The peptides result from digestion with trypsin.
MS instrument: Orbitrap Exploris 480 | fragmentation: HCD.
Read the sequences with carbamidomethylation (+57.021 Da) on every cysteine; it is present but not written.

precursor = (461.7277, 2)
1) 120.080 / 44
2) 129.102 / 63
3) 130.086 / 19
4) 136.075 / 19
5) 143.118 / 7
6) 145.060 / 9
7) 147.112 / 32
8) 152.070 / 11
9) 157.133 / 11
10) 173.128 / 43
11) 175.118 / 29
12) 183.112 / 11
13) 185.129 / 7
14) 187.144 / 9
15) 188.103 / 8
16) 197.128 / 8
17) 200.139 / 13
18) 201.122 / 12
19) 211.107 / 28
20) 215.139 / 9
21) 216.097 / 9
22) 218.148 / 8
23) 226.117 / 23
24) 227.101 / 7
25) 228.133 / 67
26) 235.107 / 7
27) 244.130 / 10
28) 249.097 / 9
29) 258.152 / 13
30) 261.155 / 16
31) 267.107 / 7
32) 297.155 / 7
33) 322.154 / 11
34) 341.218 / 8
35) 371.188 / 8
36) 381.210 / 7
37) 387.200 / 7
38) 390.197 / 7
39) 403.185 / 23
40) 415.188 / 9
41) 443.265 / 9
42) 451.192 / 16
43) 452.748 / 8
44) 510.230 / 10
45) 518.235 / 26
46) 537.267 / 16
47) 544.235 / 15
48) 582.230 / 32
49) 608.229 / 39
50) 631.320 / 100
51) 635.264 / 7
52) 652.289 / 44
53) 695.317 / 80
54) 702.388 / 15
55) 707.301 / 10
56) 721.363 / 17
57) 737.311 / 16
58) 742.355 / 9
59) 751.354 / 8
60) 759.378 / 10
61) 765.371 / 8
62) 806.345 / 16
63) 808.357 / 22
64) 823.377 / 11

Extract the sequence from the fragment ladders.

The precursor appears at m/z 461.7277 with charge 2+; its neutral mass is 921.441 Da.

The y ladder begins at 19.018 (water plus a proton) and is read from the C-terminus:
y1 175.118: +156.100 = R
y2 322.154: +147.036 = M(+15.99)
y3 451.192: +129.038 = E
y4 582.230: +131.038 = M
y5 695.317: +113.087 = L/I
y6 823.377: +128.060 = Q
The last y ion falls 99.07 short of MH+, which corresponds to V

b ions: N-terminus first, starting mass one proton (1.007):
b2 228.133: +227.126 = a gap that may be A + R, or L/I + N, or Q + V (this step gives no order)
b3 341.218: +113.085 = L/I

It matches VQLMEM[+15.9949]R, which is 921.441 Da by calculation. Note that the steps do not separate L from I.

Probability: 0.99
Fragment annotation:
ion	m/z
y5-CH4SO	631.32
y5	695.32
b2	228.13
y4	582.23
y1	175.12
b2-NH3	211.11
y4-CH4SO	518.24
y6-H2O^2+	403.19
y6-NH3	806.35
y3	451.19
a2	200.14
y6	823.38
y2	322.15
y6-CH4SO	759.38
b3	341.22
y3-CH4SO	387.20